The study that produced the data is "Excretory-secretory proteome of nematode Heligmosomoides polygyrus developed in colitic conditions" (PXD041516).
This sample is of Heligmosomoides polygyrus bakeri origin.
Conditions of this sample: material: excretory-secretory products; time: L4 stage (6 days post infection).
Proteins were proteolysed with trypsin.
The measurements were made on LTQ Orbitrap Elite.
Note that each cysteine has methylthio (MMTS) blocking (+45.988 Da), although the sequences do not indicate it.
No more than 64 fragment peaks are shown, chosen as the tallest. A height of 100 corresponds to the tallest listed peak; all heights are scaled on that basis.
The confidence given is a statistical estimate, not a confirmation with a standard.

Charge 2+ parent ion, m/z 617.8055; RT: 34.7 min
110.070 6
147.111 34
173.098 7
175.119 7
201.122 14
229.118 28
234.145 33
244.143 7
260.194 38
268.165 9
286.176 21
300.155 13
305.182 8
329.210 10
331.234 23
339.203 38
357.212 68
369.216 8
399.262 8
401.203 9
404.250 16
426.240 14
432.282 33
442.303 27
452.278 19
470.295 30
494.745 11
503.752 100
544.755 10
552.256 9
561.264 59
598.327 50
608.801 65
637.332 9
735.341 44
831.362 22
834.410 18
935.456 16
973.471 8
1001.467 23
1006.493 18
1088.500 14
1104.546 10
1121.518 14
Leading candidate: LDATVHGDVASK with a sodium ion in place of a proton (+21.982 Da); the site is not settled
Assignment confidence: probable, 90%
Protein: protein disulfide-isomerase (HPBE_LOCUS6202, A0A183FHF8)
Residues: 81-92
Labelled peaks: 110.070 (immonium H), 147.111 (y1), 201.122 (a2), 229.118 (b2), 234.145 (y2), 300.155 (b3), 305.182 (y3), 401.203 (b4), 404.250 (y4), 494.745 (y10-H2O(2+)), 503.752 (y10(2+)), 544.755 (b11(2+)), 552.256 (y11-H2O(2+)), 561.264 (y11(2+)), 608.801 (precursor-H2O(2+)), 637.332 (b6), 735.341 (y7), 831.362 (b8), 834.410 (y8), 935.456 (y9), 973.471 (a10), 1001.467 (b10), 1006.493 (y10), 1088.500 (b11), 1121.518 (y11)